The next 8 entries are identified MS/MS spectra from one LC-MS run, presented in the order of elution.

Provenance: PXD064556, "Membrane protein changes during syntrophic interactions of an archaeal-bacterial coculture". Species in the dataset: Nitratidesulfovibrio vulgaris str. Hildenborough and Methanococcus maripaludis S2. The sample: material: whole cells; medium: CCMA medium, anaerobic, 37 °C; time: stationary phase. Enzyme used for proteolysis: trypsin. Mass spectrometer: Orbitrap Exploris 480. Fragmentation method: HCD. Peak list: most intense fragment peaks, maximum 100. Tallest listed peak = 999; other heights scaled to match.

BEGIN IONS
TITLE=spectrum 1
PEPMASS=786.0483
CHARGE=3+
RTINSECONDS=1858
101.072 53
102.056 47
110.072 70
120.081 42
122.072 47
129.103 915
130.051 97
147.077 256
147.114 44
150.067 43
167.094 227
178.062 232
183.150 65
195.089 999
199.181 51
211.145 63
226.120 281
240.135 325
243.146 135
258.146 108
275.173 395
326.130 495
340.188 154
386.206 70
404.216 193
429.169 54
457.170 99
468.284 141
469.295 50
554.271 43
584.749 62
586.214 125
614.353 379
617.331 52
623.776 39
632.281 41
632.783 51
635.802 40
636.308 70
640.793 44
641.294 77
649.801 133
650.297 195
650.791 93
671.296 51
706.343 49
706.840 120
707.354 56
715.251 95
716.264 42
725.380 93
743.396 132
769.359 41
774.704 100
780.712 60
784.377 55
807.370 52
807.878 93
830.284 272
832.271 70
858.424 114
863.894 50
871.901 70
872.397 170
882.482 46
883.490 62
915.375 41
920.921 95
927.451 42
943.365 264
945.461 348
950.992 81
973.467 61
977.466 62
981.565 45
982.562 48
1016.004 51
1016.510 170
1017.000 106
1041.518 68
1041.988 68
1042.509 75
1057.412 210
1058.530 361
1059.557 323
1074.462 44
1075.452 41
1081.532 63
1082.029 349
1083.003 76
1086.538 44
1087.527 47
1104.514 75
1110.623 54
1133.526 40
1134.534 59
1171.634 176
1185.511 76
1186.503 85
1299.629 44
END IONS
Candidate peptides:
* GHMMEEDINKILSDEPIEKQ - 99%
Chemical formula: C99H162N26O36S2
Calculated mass: 2355.1086 Da
Source protein: MIP18 family-like domain-containing protein (MMP1615, Q6LWU1)
Residues whose order the peaks leave open: G1-H2, P16-I17
Fragment annotation: {"y1 +Q": 147.077, "y2 +K": 275.173, "y3 +E": 404.216, "y5 +PI": 614.353, "y6 +E": 743.396, "y7 +D": 858.424, "y8 +S": 945.461, "y10 +IL": 1171.634, "y17²⁺": 1016.004, "y18²⁺ +M": 1081.532, "b2 +GH": 195.089, "b3 +M": 326.130, "b4 +M": 457.170, "b5 +E": 586.214, "b6 +E": 715.251, "b7 +D": 830.284, "b8 +I": 943.365, "b9 +N": 1057.412, "b10 +K": 1185.511, "b11²⁺ +I": 649.801, "b12²⁺ +L": 706.343, "b14²⁺ +SD": 807.370, "b15²⁺ +E": 871.901, "y1-NH3": 130.051, "y2-NH3": 258.146, "y3-H2O": 386.206, "y6-H2O": 725.380, "y8-H2O": 927.451, "y9-NH3": 1041.518, "b10-NH3²⁺": 584.749, "b11-H2O²⁺": 640.793, "a2": 167.094, "a8": 915.375, "int PI-CO": 183.150, "int PI": 211.145, "int NK": 243.146, "int EPI": 340.188, "int PIEK": 468.284, "immonium Q": 101.072, "immonium E": 102.056, "immonium H": 110.072, "b11²⁺ 13C": 650.297, "b14²⁺ 13C": 807.878}

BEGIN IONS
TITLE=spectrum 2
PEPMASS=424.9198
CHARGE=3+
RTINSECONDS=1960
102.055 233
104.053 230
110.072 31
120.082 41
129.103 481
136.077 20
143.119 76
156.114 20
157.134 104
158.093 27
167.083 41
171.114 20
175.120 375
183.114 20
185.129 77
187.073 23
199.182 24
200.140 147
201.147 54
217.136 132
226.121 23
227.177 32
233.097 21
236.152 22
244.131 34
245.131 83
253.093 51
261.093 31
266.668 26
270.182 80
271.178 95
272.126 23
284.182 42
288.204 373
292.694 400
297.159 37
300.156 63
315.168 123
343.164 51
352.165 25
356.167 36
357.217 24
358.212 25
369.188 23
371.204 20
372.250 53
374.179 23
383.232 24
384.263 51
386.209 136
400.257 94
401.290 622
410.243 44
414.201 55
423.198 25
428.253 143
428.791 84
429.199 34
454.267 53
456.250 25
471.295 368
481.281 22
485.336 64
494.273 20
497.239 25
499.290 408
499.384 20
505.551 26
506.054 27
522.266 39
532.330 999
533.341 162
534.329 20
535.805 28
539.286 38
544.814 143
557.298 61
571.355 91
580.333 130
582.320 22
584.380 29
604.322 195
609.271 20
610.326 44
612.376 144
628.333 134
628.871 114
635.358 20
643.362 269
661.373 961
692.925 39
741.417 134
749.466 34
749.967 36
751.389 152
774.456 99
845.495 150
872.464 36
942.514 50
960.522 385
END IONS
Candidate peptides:
* IAKDAIEMLLR - 99%
Chemical formula: C56H101N15O16S
Calculated mass: 1271.7271 Da
Source protein: K Homology domain-containing protein (MMP0605, Q6LZL9)
Residues whose order the peaks leave open: none
Fragment annotation: {"y1 +R": 175.120, "y2 +L": 288.204, "y3 +L": 401.290, "y3²⁺": 201.147, "y4 +M": 532.330, "y4²⁺": 266.668, "y5 +E": 661.373, "y6 +I": 774.456, "y7 +A": 845.495, "y8 +D": 960.522, "y9²⁺ +K": 544.814, "y10²⁺ +A": 580.333, "b2 +IA": 185.129, "b4 +KD": 428.253, "b5 +A": 499.290, "b6 +I": 612.376, "b7 +E": 741.417, "b8 +M": 872.464, "y1-NH3": 158.093, "y2-NH3": 271.178, "y3-NH3": 384.263, "y5-H2O": 643.362, "y8-H2O": 942.514, "y9-H2O²⁺": 535.805, "b4-H2O": 410.243, "b5-H2O": 481.281, "a2": 157.134, "a4": 400.257, "a5": 471.295, "a6": 584.380, "int DA": 187.073, "int LL-CO": 199.182, "int AK": 200.140, "int LL": 227.177, "int EM-CO": 233.097, "int KD": 244.131, "int ML": 245.131, "int EM": 261.093, "int DAI": 300.156, "int AKD": 315.168, "int IEM-H2O": 356.167, "int IEM": 374.179, "int DAIE": 429.199, "immonium E": 102.055, "immonium M": 104.053}

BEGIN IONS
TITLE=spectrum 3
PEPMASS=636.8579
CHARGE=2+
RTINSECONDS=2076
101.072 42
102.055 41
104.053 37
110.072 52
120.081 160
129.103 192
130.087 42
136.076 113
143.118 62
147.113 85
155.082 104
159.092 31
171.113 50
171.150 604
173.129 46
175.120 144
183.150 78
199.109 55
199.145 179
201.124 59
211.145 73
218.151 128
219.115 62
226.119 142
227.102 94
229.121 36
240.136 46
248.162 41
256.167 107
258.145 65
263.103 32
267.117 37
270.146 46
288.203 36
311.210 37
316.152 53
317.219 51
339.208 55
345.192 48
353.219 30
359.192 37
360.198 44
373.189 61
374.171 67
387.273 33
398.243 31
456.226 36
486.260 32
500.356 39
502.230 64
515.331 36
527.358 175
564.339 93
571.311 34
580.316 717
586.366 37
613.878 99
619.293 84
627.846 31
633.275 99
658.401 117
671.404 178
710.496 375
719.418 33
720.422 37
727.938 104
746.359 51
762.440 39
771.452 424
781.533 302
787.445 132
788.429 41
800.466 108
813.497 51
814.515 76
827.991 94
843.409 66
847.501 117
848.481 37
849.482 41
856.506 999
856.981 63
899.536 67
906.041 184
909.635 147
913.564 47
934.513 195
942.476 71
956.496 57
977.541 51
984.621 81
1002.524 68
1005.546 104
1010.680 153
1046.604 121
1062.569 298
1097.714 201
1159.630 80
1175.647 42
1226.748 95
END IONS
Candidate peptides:
* IPGAFEMPLVAK - 99%
Chemical formula: C60H97N13O15S
Calculated mass: 1271.6948 Da
Source protein: 6,7-dimethyl-8-ribityllumazine synthase (ribH, P61940)
Residues whose order the peaks leave open: none
Fragment annotation: {"y1 +K": 147.113, "y2 +A": 218.151, "y3 +V": 317.219, "y5 +PL": 527.358, "y6 +M": 658.401, "y7 +E": 787.445, "y8 +F": 934.513, "y9 +A": 1005.546, "y10 +G": 1062.569, "y11 +P": 1159.630, "y11²⁺": 580.316, "b2 +IP": 211.145, "b4 +GA": 339.208, "b7 +FEM": 746.359, "b8 +P": 843.409, "b9 +L": 956.496, "y1-H2O": 129.103, "y1-NH3": 130.087, "y2-NH3": 201.124, "y11-H2O²⁺": 571.311, "a2": 183.150, "a4": 311.210, "precursor-H2O²⁺": 627.846, "int PGA": 226.119, "int PGAF": 373.189, "int PGAFE": 502.230, "int PGAFEM": 633.275, "immonium E": 102.055, "immonium M": 104.053, "immonium F": 120.081}
Looks chimeric with: VVGLSLDESTKAPILVLR, charge 3, m/z 637.39; its peaks: y1 175.120, b2 199.145, b3 256.167, y2 288.203, y3 387.273, y4 500.356, y6 710.496, y7 781.533, y8 909.635, y9 1010.680, y10 1097.714, y11 1226.748

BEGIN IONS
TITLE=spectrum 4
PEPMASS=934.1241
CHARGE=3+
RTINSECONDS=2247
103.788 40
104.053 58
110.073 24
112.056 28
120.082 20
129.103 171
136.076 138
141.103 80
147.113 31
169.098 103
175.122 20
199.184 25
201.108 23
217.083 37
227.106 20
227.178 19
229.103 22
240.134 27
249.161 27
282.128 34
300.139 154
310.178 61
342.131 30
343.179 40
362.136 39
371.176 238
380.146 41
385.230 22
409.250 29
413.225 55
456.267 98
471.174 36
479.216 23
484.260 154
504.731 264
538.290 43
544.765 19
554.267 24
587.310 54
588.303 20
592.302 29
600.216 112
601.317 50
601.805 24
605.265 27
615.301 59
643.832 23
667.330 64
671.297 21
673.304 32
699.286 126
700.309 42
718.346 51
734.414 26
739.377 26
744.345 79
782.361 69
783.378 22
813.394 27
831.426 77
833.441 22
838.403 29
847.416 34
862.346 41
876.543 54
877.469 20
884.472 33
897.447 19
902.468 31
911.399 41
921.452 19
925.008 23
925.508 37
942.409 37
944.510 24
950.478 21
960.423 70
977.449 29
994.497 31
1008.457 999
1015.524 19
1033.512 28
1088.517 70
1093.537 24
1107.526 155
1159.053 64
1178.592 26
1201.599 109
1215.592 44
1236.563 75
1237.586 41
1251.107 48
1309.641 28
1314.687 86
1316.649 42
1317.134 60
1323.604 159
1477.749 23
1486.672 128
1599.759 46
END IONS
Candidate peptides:
* APMAIMESEKIIYSEVPEDEEVYK - 99%
Chemical formula: C124H194N26O43S2
Calculated mass: 2799.3235 Da
Source protein: Heat shock protein Hsp20 (hsp20, Q6LZE5)
Residues whose order the peaks leave open: A1-P2, S8-E9
Fragment annotation: {"y1 +K": 147.113, "y2 +Y": 310.178, "y3 +V": 409.250, "y4 +E": 538.290, "y5 +E": 667.330, "y6 +D": 782.361, "y7 +E": 911.399, "y8 +P": 1008.457, "y8²⁺": 504.731, "y9 +V": 1107.526, "y9²⁺": 554.267, "y10 +E": 1236.563, "y11 +S": 1323.604, "y12 +Y": 1486.672, "y13 +I": 1599.759, "y18²⁺": 1093.537, "y19²⁺ +M": 1159.053, "y20²⁺ +I": 1215.592, "y21²⁺ +A": 1251.107, "b2 +AP": 169.098, "b3 +M": 300.139, "b4 +A": 371.176, "b5 +I": 484.260, "b6 +M": 615.301, "b7 +E": 744.345, "b9 +SE": 960.423, "b10 +K": 1088.517, "b10²⁺": 544.765, "b11 +I": 1201.599, "b12 +I": 1314.687, "b13 +Y": 1477.749, "b13²⁺": 739.377, "b15²⁺ +SE": 847.416, "y1-H2O": 129.103, "b3-H2O": 282.128, "b9-H2O": 942.409, "b11-H2O²⁺": 592.302, "b15-H2O²⁺": 838.403, "b22-NH3²⁺": 1237.586, "a2": 141.103, "a4": 343.179, "a5": 456.267, "a6": 587.310, "int II-CO": 199.184, "int PM-CO": 201.108, "int ES": 217.083, "int PE": 227.106, "int II": 227.178, "int PM": 229.103, "int PED": 342.131, "int YSE-H2O": 362.136, "int YSE": 380.146, "int PMAI": 413.225, "int PEDE": 471.174, "int YSEV": 479.216, "int PEDEE": 600.216, "int PMAIME": 673.304, "int PEDEEV": 699.286, "immonium M": 104.053, "immonium Y": 136.076}

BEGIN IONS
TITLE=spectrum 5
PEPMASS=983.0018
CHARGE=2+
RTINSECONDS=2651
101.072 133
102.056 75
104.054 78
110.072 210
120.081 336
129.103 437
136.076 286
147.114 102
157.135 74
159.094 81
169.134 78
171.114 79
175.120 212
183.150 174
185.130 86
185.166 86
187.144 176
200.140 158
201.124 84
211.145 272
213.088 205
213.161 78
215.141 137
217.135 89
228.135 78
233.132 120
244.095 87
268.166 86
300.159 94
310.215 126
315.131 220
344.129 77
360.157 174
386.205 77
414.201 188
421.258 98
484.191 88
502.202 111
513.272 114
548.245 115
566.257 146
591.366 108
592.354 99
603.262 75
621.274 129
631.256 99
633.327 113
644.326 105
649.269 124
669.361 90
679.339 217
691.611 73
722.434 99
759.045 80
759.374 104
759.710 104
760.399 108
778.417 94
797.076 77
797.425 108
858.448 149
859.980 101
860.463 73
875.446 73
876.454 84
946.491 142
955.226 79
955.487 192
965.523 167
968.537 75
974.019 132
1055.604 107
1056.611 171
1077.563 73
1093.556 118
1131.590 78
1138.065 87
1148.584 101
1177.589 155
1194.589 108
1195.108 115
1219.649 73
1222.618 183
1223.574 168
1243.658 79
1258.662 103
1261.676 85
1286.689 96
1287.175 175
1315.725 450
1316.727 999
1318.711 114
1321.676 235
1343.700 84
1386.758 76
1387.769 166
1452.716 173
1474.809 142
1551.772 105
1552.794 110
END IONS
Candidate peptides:
* GADAVVMVEFAEIEGNSVK - 90%
Chemical formula: C85H137N21O30S
Calculated mass: 1963.9561 Da
Source protein: Molybdenum cofactor biosynthesis protein:MoeA N-terminal region, domain I and II:MoeA C-terminal, domain IV (MMP0545, Q6LZS8)
Residues whose order the peaks leave open: G1-D3, E12-I13, E14-V18
Fragment annotation: {"y1 +K": 147.114, "y6": 633.327, "y8 +EI": 875.446, "y9 +A": 946.491, "y10 +F": 1093.556, "y11 +E": 1222.618, "y12 +V": 1321.676, "y13 +M": 1452.716, "y14 +V": 1551.772, "b3 +GAD": 244.095, "b4 +A": 315.131, "b5 +V": 414.201, "b6 +V": 513.272, "y1-H2O": 129.103, "a2": 101.072, "a5": 386.205, "immonium E": 102.056, "immonium M": 104.054, "immonium F": 120.081}
Looks chimeric with: FPDMSAPYAPGLVQLAMR, charge 2, m/z 982.50; its peaks: y1 175.120, b3 360.157, b6 649.269, y10 1055.604, y12 1315.725, y13 1386.758

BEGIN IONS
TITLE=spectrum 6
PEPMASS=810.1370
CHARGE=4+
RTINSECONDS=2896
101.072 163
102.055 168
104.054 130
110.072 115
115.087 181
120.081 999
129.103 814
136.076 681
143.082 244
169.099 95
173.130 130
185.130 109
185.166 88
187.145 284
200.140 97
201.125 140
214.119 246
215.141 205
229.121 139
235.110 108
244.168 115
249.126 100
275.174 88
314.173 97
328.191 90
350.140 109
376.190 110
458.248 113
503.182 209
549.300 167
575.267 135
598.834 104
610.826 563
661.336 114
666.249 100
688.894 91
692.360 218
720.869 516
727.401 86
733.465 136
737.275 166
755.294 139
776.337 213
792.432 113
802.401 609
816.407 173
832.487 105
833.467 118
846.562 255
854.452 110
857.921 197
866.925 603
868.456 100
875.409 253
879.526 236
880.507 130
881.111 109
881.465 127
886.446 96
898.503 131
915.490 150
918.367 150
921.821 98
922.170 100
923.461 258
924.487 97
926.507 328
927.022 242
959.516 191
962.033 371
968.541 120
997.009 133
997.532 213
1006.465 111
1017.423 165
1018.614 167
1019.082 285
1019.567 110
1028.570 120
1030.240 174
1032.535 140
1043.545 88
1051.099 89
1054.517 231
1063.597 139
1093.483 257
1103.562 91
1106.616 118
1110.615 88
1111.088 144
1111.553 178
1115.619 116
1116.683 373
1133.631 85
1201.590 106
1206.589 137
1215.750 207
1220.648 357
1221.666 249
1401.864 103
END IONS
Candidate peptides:
* EFEDYAYVLDFLEYGYPEDTRPLHQK - 99%
Chemical formula: C151H209N33O47
Calculated mass: 3236.4979 Da
Source protein: Conserved hypothetical archaeal protein (MMP0091, Q6M127)
Residues whose order the peaks leave open: E1-A6, P17-D19, T20-H24, Q25-K26
Fragment annotation: {"y2 +QK": 275.174, "y7": 879.526, "y10 +PED": 1220.648, "y10²⁺": 610.826, "y11²⁺ +Y": 692.360, "y12²⁺ +G": 720.869, "y13²⁺ +Y": 802.401, "y14²⁺ +E": 866.925, "y15²⁺ +L": 923.461, "y16²⁺ +F": 997.009, "y17²⁺ +D": 1054.517, "b6": 755.294, "b7 +Y": 918.367, "b8 +V": 1017.423, "y1-H2O": 129.103, "y14-H2O²⁺": 857.921, "b4-H2O": 503.182, "b5-H2O": 666.249, "b6-H2O": 737.275, "a1": 102.055, "a2": 249.126, "int VLD": 328.191, "int DYA": 350.140, "int LDF": 376.190, "immonium Q": 101.072, "immonium H": 110.072, "immonium F": 120.081, "immonium Y": 136.076}
Looks chimeric with: ISKETGAEVISVVGNVITIFKPK, charge 3, m/z 810.48; its peaks: b2 201.125, y2 244.168, y6 733.465, b9 915.490, b10 1028.570, y10 1116.683, y11 1215.750, y13 1401.864

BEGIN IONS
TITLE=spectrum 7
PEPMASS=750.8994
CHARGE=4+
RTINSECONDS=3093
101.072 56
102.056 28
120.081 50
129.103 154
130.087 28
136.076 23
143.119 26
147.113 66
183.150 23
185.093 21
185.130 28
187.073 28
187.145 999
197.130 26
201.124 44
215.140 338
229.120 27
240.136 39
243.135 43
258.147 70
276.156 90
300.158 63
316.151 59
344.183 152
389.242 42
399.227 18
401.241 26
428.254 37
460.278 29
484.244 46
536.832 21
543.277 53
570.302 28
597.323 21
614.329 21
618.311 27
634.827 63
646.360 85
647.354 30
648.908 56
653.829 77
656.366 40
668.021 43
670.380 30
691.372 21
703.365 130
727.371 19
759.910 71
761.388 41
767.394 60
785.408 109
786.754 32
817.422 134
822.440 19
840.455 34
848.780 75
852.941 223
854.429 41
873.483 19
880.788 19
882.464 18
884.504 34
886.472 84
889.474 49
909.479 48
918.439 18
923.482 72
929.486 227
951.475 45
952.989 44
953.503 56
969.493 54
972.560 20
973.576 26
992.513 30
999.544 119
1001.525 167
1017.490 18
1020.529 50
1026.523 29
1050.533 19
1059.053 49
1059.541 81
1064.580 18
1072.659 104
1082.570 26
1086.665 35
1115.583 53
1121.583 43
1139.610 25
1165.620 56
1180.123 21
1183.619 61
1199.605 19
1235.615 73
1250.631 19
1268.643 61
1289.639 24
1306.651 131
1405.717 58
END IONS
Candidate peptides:
* TIELGEKLDPSIADIVANTMKDWAIEK - 99%
Chemical formula: C133H218N32O44S
Calculated mass: 2999.5525 Da
Source protein: Glutamine synthetase, type III (glnN, Q72CM5)
Residues whose order the peaks leave open: T1-I2, G5-E6, N18-T19
Fragment annotation: {"y1 +K": 147.113, "y2 +E": 276.156, "y3 +I": 389.242, "y4 +A": 460.278, "y5 +W": 646.360, "y6 +D": 761.388, "y7 +K": 889.474, "y8 +M": 1020.529, "y10 +NT": 1235.615, "y10²⁺": 618.311, "y11 +A": 1306.651, "y11²⁺": 653.829, "y12 +V": 1405.717, "y12²⁺": 703.365, "y13²⁺ +I": 759.910, "y14²⁺ +D": 817.422, "y15²⁺ +A": 852.941, "y16²⁺ +I": 909.479, "y17²⁺ +S": 952.989, "y18²⁺ +P": 1001.525, "y18³⁺": 668.021, "y20²⁺ +LD": 1115.583, "y21³⁺ +K": 786.754, "y23³⁺ +GE": 848.780, "y24³⁺ +L": 886.472, "y25³⁺ +E": 929.486, "b2 +TI": 215.140, "b3 +E": 344.183, "b8": 884.504, "b9 +D": 999.544, "b11 +PS": 1183.619, "y1-H2O": 129.103, "y1-NH3": 130.087, "y2-H2O": 258.147, "y11-NH3": 1289.639, "y18-H2O²⁺": 992.513, "y19-NH3²⁺": 1050.533, "b2-H2O": 197.130, "b11-H2O": 1165.620, "a2": 187.145, "int PS": 185.093, "int IA": 185.130, "int GE": 187.073, "int SI": 201.124, "int LD": 229.120, "int IE": 243.135, "int ELG": 300.158, "int ADIV": 399.227, "int LGEK": 428.254, "int PSIAD": 484.244, "int PSIADI": 597.323, "immonium E": 102.056}

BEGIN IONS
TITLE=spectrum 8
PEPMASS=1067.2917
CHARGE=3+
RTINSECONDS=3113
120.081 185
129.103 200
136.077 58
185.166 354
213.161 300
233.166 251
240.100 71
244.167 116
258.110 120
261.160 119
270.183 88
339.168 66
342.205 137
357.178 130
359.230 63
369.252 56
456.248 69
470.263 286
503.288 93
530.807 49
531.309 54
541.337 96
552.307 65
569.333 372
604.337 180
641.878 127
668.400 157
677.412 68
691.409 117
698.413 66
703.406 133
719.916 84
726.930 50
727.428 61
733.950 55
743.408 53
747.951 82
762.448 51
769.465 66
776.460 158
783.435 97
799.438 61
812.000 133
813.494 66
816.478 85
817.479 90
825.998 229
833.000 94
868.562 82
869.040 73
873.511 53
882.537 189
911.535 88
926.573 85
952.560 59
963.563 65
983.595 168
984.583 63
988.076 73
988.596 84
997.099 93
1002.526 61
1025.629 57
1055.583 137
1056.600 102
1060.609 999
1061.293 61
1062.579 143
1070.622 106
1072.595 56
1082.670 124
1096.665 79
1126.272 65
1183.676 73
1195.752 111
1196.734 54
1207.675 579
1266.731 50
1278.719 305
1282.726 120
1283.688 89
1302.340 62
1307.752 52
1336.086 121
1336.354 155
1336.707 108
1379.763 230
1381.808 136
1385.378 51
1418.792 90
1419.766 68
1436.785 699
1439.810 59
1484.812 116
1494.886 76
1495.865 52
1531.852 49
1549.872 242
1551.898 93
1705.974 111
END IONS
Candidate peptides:
* LVEQVVDKGSKVVIGVLGTAFPFIVTGTTPK - 99%
Chemical formula: C149H247N35O42
Calculated mass: 3198.8268 Da
Source protein: CDC48 cell division cycle protein family member (MMP0176, Q6M0U2)
Residues whose order the peaks leave open: L1-V2, G9-S10, G27-T29, P30-K31
Fragment annotation: {"y2 +PK": 244.167, "y5 +GTT": 503.288, "y6 +T": 604.337, "y7 +V": 703.406, "y8 +I": 816.478, "y9 +F": 963.563, "y10 +P": 1060.609, "y10²⁺": 530.807, "y11 +F": 1207.675, "y12 +A": 1278.719, "y13 +T": 1379.763, "y14 +G": 1436.785, "y15 +L": 1549.872, "y17 +GV": 1705.974, "y25²⁺": 1266.731, "b2 +LV": 213.161, "b3 +E": 342.205, "b4 +Q": 470.263, "b5 +V": 569.333, "b6 +V": 668.400, "b7 +D": 783.435, "b8 +K": 911.535, "b10 +GS": 1055.583, "b11 +K": 1183.676, "b12 +V": 1282.726, "b12²⁺": 641.878, "b13 +V": 1381.808, "b13²⁺": 691.409, "b14 +I": 1494.886, "b14²⁺": 747.951, "b15 +G": 1551.898, "b15²⁺": 776.460, "b16²⁺ +V": 825.998, "b17²⁺ +L": 882.537, "b20²⁺ +GTA": 997.099, "b21²⁺ +F": 1070.622, "y1-H2O": 129.103, "y14-H2O": 1418.792, "y14-NH3": 1419.766, "y15-H2O": 1531.852, "y26-NH3²⁺": 1307.752, "b5-NH3": 552.307, "b16-NH3²⁺": 817.479, "b19-H2O²⁺": 952.560, "b20-H2O²⁺": 988.076, "b20-NH3²⁺": 988.596, "a2": 185.166, "a5": 541.337, "precursor-H2O³⁺": 1061.293, "int FI-CO": 233.166, "int EQ-H2O": 240.100, "int EQ": 258.110, "int FI": 261.160, "int VIG": 270.183, "int VEQ-H2O": 339.168, "int VEQ": 357.178, "int VVIG": 369.252, "int VEQV": 456.248, "immonium F": 120.081, "y10²⁺ 13C": 531.309}